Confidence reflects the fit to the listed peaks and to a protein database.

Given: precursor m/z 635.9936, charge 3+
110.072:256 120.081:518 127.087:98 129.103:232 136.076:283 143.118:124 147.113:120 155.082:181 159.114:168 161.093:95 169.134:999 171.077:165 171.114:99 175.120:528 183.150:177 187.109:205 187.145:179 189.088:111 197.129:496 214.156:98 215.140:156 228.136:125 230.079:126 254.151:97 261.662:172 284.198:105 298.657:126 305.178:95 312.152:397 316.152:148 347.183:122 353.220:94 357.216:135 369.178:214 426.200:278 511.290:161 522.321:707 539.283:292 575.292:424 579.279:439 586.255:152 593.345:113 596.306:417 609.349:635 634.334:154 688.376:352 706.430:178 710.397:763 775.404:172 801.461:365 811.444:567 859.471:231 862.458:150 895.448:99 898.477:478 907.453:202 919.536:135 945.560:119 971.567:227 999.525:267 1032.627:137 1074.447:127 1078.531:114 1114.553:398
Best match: PVDNLGPVDTSTTSPIHR
Reliability: secure, 99%
PTMs: none
Elemental formula: C81H132N24O29
Calculated mass: 1904.9592 Da
Precursor mass error: -0.1 ppm
Cleavages seen: 12 of 17
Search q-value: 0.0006
Precursor neutral mass: 1904.959 Da
Residues the ladder does not order: P1-V2, D3-N4, P7-V8, P15-H17
Fragment matches:
m/z 110.072: imm H
m/z 127.087: internal GP-CO
m/z 143.118: internal LG-CO
m/z 155.082: internal GP
m/z 161.093: internal TS-CO
m/z 169.134: a2
m/z 171.077: internal TS-H2O
m/z 171.114: internal LG
m/z 175.120: y1
m/z 189.088: internal TS
m/z 197.129: b2
m/z 228.136: internal NL
m/z 230.079: internal DN
m/z 254.151: internal GPV
m/z 261.662: y4^2
m/z 305.178: y5^2
m/z 316.152: internal VDT
m/z 369.178: internal GPVD
m/z 426.200: b4
m/z 511.290: a5
m/z 522.321: y4
m/z 539.283: b5
m/z 579.279: b6-NH3
m/z 596.306: b6
m/z 609.349: y5
m/z 710.397: y6
m/z 775.404: b8-NH3
m/z 811.444: y7
m/z 898.477: y8
m/z 907.453: b9
m/z 999.525: y9
m/z 1114.553: y10

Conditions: The enzyme used for digestion was trypsin. Ions fragmented via HCD.